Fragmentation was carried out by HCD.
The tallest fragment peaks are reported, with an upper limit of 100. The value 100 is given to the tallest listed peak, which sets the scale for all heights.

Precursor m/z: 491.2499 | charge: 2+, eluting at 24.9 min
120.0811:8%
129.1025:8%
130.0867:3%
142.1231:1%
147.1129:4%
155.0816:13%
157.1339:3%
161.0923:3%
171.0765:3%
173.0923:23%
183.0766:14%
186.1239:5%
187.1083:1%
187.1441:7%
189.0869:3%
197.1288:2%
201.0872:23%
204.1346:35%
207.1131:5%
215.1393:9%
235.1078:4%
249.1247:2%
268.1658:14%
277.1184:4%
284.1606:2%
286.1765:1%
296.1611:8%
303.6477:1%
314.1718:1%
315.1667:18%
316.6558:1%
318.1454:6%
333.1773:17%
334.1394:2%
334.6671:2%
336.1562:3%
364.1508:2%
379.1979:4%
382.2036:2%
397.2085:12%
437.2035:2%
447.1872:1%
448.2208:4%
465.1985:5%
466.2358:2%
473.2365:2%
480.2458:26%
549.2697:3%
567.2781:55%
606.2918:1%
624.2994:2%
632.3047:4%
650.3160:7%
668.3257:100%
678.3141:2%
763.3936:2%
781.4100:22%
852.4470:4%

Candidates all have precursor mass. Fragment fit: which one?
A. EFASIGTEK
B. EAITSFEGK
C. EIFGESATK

B fits best.

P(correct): 0.99
Labelled peaks: 120.0811 [imm F] | 129.1025 [y1-H2O] | 130.0867 [y1-NH3] | 147.1129 [y1] | 161.0923 [TS-CO internal] | 171.0765 [TS-H2O internal] | 173.0923 [a2] | 183.0766 [b2-H2O] | 186.1239 [y2-H2O] | 187.1083 [y2-NH3] | 187.1441 [IT-CO internal] | 189.0869 [TS internal] | 197.1288 [IT-H2O internal] | 201.0872 [b2] | 204.1346 [y2] | 207.1131 [SF-CO internal] | 215.1393 [IT internal] | 235.1078 [SF internal] | 249.1247 [FE-CO internal] | 277.1184 [FE internal] | 286.1765 [a3] | 296.1611 [b3-H2O] | 314.1718 [b3] | 315.1667 [y3-H2O] | 318.1454 [TSF-H2O internal] | 333.1773 [y3] | 334.1394 [FEG internal] | 334.6671 [y6^2+] | 336.1562 [TSF internal] | 364.1508 [SFE internal] | 382.2036 [y7-H2O^2+] | 397.2085 [b4-H2O] | 465.1985 [TSFE internal] | 480.2458 [y4] | 549.2697 [y5-H2O] | 567.2781 [y5] | 650.3160 [y6-H2O] | 668.3257 [y6] | 763.3936 [y7-H2O] | 781.4100 [y7] | 852.4470 [y8]